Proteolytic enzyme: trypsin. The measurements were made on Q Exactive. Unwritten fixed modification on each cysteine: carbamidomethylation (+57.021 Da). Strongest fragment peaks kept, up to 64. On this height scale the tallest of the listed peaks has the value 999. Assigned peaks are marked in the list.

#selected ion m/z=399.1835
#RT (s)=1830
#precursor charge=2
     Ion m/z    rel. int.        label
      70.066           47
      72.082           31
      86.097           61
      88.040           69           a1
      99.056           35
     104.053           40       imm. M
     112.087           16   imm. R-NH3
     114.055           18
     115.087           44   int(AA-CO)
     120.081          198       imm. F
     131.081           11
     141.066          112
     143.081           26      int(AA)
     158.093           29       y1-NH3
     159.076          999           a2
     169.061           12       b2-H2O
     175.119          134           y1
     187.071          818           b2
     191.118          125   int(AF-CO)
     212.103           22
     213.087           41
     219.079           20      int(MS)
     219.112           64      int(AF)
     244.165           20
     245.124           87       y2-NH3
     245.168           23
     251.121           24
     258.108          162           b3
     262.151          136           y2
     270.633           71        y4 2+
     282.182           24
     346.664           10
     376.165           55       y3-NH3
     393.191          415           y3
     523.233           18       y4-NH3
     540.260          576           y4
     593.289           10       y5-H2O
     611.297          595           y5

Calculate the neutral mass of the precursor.
By the relation M = (m/z − 1.00728) × 2, M is 796.352 Da.

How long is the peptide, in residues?
7 residues long.

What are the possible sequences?
DAAFMSR 0.99